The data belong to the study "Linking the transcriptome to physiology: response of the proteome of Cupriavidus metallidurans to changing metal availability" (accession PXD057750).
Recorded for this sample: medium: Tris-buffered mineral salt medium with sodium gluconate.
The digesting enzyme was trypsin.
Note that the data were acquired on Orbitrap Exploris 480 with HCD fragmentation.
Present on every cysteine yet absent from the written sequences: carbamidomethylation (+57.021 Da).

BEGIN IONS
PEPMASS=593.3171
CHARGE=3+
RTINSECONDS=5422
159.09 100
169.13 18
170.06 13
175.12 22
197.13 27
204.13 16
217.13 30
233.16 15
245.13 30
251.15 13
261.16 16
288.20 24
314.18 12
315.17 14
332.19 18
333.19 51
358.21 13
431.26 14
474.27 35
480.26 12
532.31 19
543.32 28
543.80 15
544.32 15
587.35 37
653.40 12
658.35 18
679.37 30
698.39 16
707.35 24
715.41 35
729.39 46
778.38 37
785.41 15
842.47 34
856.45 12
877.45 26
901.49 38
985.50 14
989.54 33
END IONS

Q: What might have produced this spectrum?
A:
1. HLQAAGEAVWQIGEIR, near certain, 99%

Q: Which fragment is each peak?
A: 159.09 = imm W, 175.12 = y1+, 251.15 = b2+, 288.20 = y2+, 474.27 = y4+, 587.35 = y5+, 698.39 = y6-NH3+, 707.35 = b7+, 715.41 = y6+, 778.38 = b8+, 877.45 = b9+, 901.49 = y7+
Probable second peptide in the scan: VPFIADGLPTR [z=2] - 197.13 = b2+, 543.32 = y5+, 658.35 = y6+, 729.39 = y7+, 842.47 = y8+, 989.54 = y9+